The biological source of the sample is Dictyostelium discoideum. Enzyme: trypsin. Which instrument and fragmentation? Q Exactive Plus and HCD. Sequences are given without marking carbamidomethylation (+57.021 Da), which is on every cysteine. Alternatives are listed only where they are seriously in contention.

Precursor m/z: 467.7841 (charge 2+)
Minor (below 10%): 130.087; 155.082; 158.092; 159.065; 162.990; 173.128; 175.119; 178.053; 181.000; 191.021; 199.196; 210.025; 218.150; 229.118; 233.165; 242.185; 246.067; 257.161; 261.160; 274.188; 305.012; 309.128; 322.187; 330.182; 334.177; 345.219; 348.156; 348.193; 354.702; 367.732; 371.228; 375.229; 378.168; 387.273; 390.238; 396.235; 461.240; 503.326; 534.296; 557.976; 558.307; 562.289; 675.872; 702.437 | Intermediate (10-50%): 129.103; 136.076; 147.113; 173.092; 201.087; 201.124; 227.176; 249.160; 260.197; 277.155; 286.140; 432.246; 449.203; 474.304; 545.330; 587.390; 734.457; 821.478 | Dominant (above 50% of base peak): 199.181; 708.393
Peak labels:
147.113  y1
260.197  y2
432.246  y4
545.330  y5
708.393  y6
354.702  y6++
821.478  y7
227.176  b2
390.238  b3
503.326  b4
129.103  y1-H2O
130.087  y1-NH3
242.185  y2-H2O
199.181  a2
201.124  int. DI-CO
229.118  int. DI
249.160  int. LY-CO
277.155  int. LY
286.140  int. LGD
334.177  int. YLG
449.203  int. YLGD
136.076  imm Y
Proposed sequence: LLYLGDIK
Assignment confidence: very strong
Mods: none
Theoretical neutral mass: 933.5535 Da
Order taken from the database: G5-D6